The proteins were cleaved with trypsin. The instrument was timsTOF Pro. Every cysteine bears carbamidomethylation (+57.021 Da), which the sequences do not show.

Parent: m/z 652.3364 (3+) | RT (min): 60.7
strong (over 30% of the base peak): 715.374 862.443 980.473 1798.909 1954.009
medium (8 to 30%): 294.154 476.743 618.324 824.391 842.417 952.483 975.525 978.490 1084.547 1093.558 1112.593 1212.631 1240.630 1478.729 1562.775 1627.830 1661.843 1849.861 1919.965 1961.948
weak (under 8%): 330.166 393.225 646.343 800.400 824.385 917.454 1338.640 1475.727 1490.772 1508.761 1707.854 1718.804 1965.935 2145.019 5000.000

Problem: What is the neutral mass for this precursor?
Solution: In daltons, 1953.987, from (m/z − 1.00728) × 3.

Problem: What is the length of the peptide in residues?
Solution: 16 residues in total.

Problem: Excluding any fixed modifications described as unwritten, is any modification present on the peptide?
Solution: Modifications to report: none.

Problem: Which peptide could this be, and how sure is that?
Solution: GVHVWYTHLFPSDQLR [99%]

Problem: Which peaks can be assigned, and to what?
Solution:
y5 618.324
y6 715.374
y7 862.443
y8 975.525
y9 1112.593
y12 1562.775
y13 1661.843
y14 1798.909
b3 294.154
b4 393.225
b8 980.473
b9 1093.558
b10 1240.630
a8 952.483
a10 1212.631

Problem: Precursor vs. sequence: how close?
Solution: From the calculated m/z, 652.3356, an error of +1.2 ppm follows.

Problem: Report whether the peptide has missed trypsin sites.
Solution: There are none.